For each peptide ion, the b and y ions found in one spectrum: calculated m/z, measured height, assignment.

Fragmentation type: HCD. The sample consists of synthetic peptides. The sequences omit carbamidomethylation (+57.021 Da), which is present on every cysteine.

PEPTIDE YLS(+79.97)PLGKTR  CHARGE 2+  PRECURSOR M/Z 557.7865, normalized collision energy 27
175.119 <60> y1; 276.167 <70> y2; 277.155 <180> b2; 336.214 <210> y6^2; 404.262 <50> y3; 419.713 <360> y7^2
420.207 <140> b7^2; 444.153 <380> b3; 461.283 <330> y4; 476.255 <110> y8^2; 574.367 <110> y5; 654.290 <10> b5
671.420 <999> y6; 838.418 <260> y7; 839.406 <70> b7; 951.502 <30> y8

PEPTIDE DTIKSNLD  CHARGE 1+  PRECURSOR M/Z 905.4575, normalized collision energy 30
217.082 <230> b2; 330.166 <250> b3; 458.261 <190> b4; 545.293 <470> b5; 576.299 <999> y5; 659.336 <420> b6
689.383 <140> y6; 772.420 <390> b7

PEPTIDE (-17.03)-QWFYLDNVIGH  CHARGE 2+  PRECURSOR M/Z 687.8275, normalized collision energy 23
156.077 <70> y1; 213.098 <350> y2; 298.119 <120> b2; 326.182 <270> y3; 425.251 <90> y4; 445.187 <999> b3
465.738 <140> y8^2; 539.272 <420> y9^2; 608.250 <539> b4; 654.321 <959> y6; 721.334 <130> b5; 767.405 <959> y7
836.361 <20> b6; 930.468 <500> y8; 950.404 <20> b7; 1049.473 <160> b8; 1077.536 <60> y9

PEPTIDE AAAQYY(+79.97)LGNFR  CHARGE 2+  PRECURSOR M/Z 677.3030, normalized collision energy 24
143.081 <739> b2; 175.119 <270> y1; 214.119 <579> b3; 322.187 <190> y2; 342.177 <729> b4; 436.230 <160> y3
493.252 <859> y4; 505.241 <240> b5; 506.718 <150> y7^2; 570.747 <370> y8^2; 748.270 <220> b6; 849.365 <919> y6
861.354 <40> b7; 1012.429 <999> y7; 1140.487 <40> y8

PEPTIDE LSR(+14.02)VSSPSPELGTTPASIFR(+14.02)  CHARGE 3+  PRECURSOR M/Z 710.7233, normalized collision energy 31
189.135 <50> y1; 336.203 <10> y2; 352.708 <210> y6^2; 403.232 <40> y7^2; 414.732 <40> b8^2; 463.259 <60> b9^2
527.780 <210> b10^2; 536.319 <70> y4; 557.341 <10> b5; 584.322 <100> b11^2; 607.356 <70> y5; 612.833 <80> b12^2
644.373 <100> b6; 651.856 <70> y12^2; 704.409 <999> y6; 805.457 <190> y7; 828.457 <569> b8; 880.465 <30> y17^2
906.504 <170> y8; 963.526 <470> y9; 1054.553 <400> b10; 1076.610 <100> y10; 1167.637 <80> b11; 1205.652 <10> y11
1224.658 <90> b12; 1426.754 <20> b14

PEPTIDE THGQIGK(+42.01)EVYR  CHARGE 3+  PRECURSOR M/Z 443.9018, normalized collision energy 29
175.119 <190> y1; 239.114 <180> b2; 296.135 <40> b3; 338.182 <280> y2; 368.703 <110> y5^2; 424.194 <430> b4
437.251 <360> y3; 537.278 <190> b5; 566.293 <999> y4; 594.299 <150> b6; 736.399 <170> y5; 764.405 <50> b7
793.420 <240> y6

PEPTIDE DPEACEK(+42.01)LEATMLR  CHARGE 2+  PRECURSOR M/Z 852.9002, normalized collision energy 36
175.119 <559> y1; 213.087 <629> b2; 342.130 <669> b3; 413.167 <280> b4; 591.328 <559> y5; 720.371 <669> y6
833.455 <639> y7; 1003.560 <549> y8; 1132.603 <799> y9; 1292.634 <999> y10; 1363.671 <839> y11; 1492.713 <180> y12

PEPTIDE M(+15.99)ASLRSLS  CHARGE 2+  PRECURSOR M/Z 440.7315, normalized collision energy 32
106.050 <180> y1; 219.080 <230> b2; 219.134 <30> y2; 288.152 <30> b5^2; 306.112 <40> b3; 331.668 <50> b6^2
462.267 <150> y4; 575.351 <310> y5; 662.383 <999> y6; 733.420 <490> y7; 775.413 <20> b7

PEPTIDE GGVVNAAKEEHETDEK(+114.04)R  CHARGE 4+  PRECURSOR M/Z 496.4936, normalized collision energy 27
115.050 <70> b2; 214.119 <100> b3; 313.187 <20> b4; 417.257 <20> y2; 495.902 <10> y11^3; 514.741 <10> y7^2
519.581 <40> y12^3; 546.299 <20> y3; 557.596 <300> y13^3; 579.263 <30> y8^2; 590.619 <999> y14^3; 623.641 <340> y15^3
642.649 <70> y16^3; 643.784 <20> y9^2; 661.326 <20> y4; 707.831 <30> y10^2; 743.350 <60> y11^2; 762.374 <40> y5
778.869 <80> y12^2; 835.890 <90> y13^2; 885.424 <10> y14^2; 891.417 <20> y6

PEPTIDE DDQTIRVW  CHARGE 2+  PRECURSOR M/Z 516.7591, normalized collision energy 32
205.097 <370> y1; 231.061 <270> b2; 304.166 <100> y2; 359.120 <90> b3; 365.180 <20> b6^2; 460.167 <70> b4
460.267 <440> y3; 573.351 <569> y4; 674.398 <999> y5; 729.353 <230> b6; 802.457 <250> y6; 828.421 <100> b7

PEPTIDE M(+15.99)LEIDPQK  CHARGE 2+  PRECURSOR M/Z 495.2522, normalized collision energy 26
147.113 <110> y1; 261.127 <460> b2; 275.171 <30> y2; 372.224 <999> y3; 390.169 <330> b3; 487.251 <240> y4
503.253 <40> b4; 600.335 <330> y5; 618.280 <160> b5; 729.378 <829> y6; 842.462 <160> y7

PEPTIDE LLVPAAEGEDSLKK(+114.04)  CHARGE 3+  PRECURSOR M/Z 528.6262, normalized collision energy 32
227.175 <999> b2; 261.156 <200> y1; 326.244 <80> b3; 389.251 <180> y2; 502.335 <50> y3; 545.772 <20> y9^2
589.367 <110> y4; 629.817 <380> y11^2; 679.352 <30> y12^2; 704.394 <130> y5; 833.436 <70> y6; 890.458 <210> y7
1019.500 <110> y8; 1090.537 <190> y9; 1161.575 <110> y10

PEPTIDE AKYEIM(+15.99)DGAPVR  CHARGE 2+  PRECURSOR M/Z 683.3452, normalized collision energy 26
175.119 <210> y1; 200.139 <629> b2; 363.203 <270> b3; 371.240 <270> y3; 437.726 <70> y8^2; 442.277 <80> y4
492.245 <200> b4; 499.299 <460> y5; 583.779 <140> y10^2; 605.329 <160> b5; 614.326 <230> y6; 647.827 <310> y11^2
752.365 <80> b6; 761.361 <400> y7; 867.392 <170> b7; 874.445 <370> y8; 1003.488 <440> y9; 1166.551 <999> y10
1191.571 <50> b11

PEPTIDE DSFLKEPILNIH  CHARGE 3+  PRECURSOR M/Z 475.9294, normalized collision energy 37
156.077 <999> y1; 203.066 <140> b2; 248.648 <10> y4^2; 269.161 <260> y2; 350.135 <120> b3; 353.716 <50> y6^2
383.204 <220> y3; 463.219 <70> b4; 482.285 <30> y8^2; 496.288 <410> y4; 591.314 <20> b5; 609.372 <50> y5
706.425 <150> y6; 720.356 <190> b6; 835.467 <20> y7